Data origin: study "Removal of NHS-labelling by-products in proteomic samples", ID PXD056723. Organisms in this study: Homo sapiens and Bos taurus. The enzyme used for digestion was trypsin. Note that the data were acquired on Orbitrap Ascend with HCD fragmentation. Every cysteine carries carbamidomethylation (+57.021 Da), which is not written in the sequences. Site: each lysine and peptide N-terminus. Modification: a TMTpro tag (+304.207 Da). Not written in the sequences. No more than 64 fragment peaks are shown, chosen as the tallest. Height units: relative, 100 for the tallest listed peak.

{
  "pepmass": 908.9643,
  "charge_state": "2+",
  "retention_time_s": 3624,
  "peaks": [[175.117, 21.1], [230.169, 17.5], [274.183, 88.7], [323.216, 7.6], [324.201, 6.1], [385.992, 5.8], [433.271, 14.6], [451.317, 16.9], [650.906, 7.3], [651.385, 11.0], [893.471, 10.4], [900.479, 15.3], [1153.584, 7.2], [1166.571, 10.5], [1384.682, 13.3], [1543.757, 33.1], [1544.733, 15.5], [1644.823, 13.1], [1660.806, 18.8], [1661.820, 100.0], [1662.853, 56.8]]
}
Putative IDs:
* QFAGYSEEVLDVR | strong
Modified residues: only the fixed ones; Formula: C75[13C]7H126N18[15N]2O26; Monoisotopic mass: 1815.9328 Da; Mass error: -10.3 ppm; Intensity explained: 39%; Observed mass: 1815.914 Da; Residues whose order the peaks leave open: F2-A3, G4-D11
Ions assigned:
* 175.117 = y1
* 274.183 = y2
* 433.271 = b1
* 651.385 = b3
* 1166.571 = y10
* 1384.682 = y12
* 1543.757 = b11